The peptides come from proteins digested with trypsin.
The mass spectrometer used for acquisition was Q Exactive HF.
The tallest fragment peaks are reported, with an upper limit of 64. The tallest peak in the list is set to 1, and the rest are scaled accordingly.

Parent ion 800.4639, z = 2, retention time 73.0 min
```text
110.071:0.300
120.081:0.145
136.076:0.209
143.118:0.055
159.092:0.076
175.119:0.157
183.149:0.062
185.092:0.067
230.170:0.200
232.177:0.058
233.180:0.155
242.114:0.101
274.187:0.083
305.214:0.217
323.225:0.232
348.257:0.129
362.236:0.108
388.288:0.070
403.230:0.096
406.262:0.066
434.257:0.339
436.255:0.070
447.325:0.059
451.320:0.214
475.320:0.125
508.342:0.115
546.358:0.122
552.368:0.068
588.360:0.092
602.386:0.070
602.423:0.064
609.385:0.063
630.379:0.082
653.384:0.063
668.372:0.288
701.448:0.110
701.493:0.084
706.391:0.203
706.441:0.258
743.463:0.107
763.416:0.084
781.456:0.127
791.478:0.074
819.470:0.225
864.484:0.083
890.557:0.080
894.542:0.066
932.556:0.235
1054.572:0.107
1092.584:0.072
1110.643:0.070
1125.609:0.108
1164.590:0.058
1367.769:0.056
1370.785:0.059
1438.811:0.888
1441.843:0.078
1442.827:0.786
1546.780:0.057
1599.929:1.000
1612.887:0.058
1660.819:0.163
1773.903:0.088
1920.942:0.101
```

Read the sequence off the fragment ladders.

From precursor m/z 800.4639 and charge 2+, the neutral mass comes to 1598.913 Da.

y ladder, starting at 19.018 for water plus a proton, read from the C-terminus:
y1 451.320: +432.302 = K(+304.21)
y2 508.342: +57.022 = G
y3 668.372: +160.030 = C(+57.02)
y4 781.456: +113.084 = L/I
y5 894.542: +113.086 = L/I
y6 1054.572: +160.030 = C(+57.02)
y7 1125.609: +71.037 = A
From the last y ion to the whole peptide (MH+): 474.31 = tentatively A + V, or G + L/I, after taking off the terminal +304.21, order unknown

b ladder, read from the N-terminal end, beginning with a proton (1.007):
b1 362.236: +361.229 = G with the terminal +304.21
b2 475.320: +113.084 = L/I
b3 546.358: +71.038 = A
b4 706.391: +160.033 = C(+57.02)
b5 819.470: +113.079 = L/I
b6 932.556: +113.086 = L/I
b7 1092.584: +160.028 = C(+57.02)
What is left from the last b ion to MH+ less water: 489.33 = tentatively G + K(+304.21), order unknown

[+304.2071]-GIAC[+57.0215]LIC[+57.0215]GK[+304.2071], calculated mass 1598.913 Da, is the peptide that was matched. Note that the steps do not separate L from I.

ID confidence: confident, 99%
Peak annotations: 1599.929 precursor, 668.372 y3, 932.556 b6, 819.470 b5, 305.214 cleaved tag, 451.320 y1, 706.391 b4, 781.456 y4, 475.320 b2, 546.358 b3, 508.342 y2, 362.236 b1, 1125.609 y7, 1054.572 y6, 791.478 a5, 1092.584 b7, 894.542 y5, 447.325 a2